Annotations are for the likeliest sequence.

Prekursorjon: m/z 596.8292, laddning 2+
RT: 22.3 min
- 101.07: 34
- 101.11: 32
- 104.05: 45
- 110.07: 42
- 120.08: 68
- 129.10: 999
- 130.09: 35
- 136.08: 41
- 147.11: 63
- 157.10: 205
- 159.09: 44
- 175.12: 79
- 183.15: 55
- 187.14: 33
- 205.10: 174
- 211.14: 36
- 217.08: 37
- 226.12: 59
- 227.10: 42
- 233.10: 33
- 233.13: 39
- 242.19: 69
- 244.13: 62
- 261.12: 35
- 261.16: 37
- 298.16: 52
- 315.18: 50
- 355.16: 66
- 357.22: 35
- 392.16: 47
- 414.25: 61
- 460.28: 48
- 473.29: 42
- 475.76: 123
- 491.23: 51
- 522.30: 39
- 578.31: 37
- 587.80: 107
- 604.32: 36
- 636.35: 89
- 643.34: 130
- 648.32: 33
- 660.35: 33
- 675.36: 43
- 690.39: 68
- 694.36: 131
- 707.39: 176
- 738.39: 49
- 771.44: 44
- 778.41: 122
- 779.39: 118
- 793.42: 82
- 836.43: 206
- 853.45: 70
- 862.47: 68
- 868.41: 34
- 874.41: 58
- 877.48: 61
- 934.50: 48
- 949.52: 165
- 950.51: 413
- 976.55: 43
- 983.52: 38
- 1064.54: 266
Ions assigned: 101.11 [a1], 136.08 [imm(Y)], 175.12 [y1], 226.12 [b2-H2O], 227.10 [b2-NH3], 244.13 [b2], 357.22 [b3], 473.29 [y4], 636.35 [y5], 707.39 [y6], 836.43 [y7], 949.52 [y8], 1064.54 [y9]
ID: KDIEAYLNAR
Confidence: 90%
Other candidates: none in contention
Modifications: none
Theoretical neutral mass: 1191.6248 Da
Precursor mass error: +16.0 ppm
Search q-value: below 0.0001
Precursor neutral mass: 1191.644 Da

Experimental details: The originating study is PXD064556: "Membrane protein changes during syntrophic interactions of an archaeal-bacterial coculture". Organisms in this study: Nitratidesulfovibrio vulgaris str. Hildenborough and Methanococcus maripaludis S2. Conditions of this sample: material: whole cells; medium: CCMA medium, anaerobic, 37 °C; time: stationary phase. Digestion of the proteins employed trypsin. Data were collected with HCD fragmentation on Orbitrap Exploris 480.